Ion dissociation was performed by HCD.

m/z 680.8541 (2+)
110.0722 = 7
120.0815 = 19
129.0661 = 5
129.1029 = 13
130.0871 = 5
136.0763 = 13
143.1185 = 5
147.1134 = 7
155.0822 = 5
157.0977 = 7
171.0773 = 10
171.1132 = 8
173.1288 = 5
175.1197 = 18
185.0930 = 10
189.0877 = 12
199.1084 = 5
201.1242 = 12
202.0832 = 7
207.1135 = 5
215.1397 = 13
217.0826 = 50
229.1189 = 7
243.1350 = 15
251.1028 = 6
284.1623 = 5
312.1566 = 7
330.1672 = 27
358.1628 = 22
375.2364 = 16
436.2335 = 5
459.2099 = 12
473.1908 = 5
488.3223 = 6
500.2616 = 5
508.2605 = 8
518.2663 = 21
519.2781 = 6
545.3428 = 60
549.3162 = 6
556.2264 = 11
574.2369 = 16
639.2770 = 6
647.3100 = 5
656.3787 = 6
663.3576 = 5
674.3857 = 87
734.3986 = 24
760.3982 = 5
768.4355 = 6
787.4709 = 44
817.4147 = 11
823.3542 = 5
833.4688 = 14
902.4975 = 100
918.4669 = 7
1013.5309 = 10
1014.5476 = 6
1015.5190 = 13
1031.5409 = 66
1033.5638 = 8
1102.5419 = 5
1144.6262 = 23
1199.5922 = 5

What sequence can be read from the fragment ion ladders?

The precursor ion (m/z 680.8541, charge 2+) has a neutral mass of 1359.694 Da.

y ladder from the C-terminus, baseline water + proton = 19.018:
y1 175.1197: +156.1019 = R
y3 375.2364: +200.1167 = a gap that fits L/I + S, or T + V (order open)
y4 488.3223: +113.0859 = L/I
y5 545.3428: +57.0205 = G
y6 674.3857: +129.0429 = E
y7 787.4709: +113.0852 = L/I
y8 902.4975: +115.0266 = D
y9 1031.5409: +129.0434 = E
y10 1144.6262: +113.0853 = L/I
MH+ - last y ion: 216.07 = a gap that fits D + T, or E + S (order open)

b series, reading in from the N-terminus, initial value a proton (1.007):
b2 217.0826: +216.0753 = a gap that fits D + T, or E + S (order open)
b3 330.1672: +113.0846 = L/I
b4 459.2099: +129.0427 = E
b5 574.2369: +115.0270 = D

Together the steps give [216.0753 Da]LEDLEGL[200.1167 Da]R, with each open stretch written as its mass. Leu and Ile weigh the same, so both are written L.

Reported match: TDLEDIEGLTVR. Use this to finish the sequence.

TD accounts for the 216.0753 gap (calc. 216.075).
TV accounts for the 200.1167 gap (calc. 200.116).
The whole peptide comes to 1359.688 Da, against 1359.694 measured.

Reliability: 99%
Marked peaks: [(143.1185, "internal GL-CO"), (171.1132, "internal GL"), (173.1288, "internal TV-CO"), (175.1197, "y1"), (189.0877, "a2"), (201.1242, "internal TV"), (215.1397, "internal LT"), (217.0826, "b2"), (229.1189, "internal DL"), (243.1350, "internal LE"), (312.1566, "b3-H2O"), (330.1672, "b3"), (358.1628, "internal DLE"), (375.2364, "y3"), (459.2099, "b4"), (473.1908, "internal DLED"), (488.3223, "y4"), (545.3428, "y5"), (556.2264, "b5-H2O"), (574.2369, "b5"), (656.3787, "y6-H2O"), (674.3857, "y6"), (787.4709, "y7"), (902.4975, "y8"), (1013.5309, "y9-H2O"), (1031.5409, "y9"), (1144.6262, "y10")]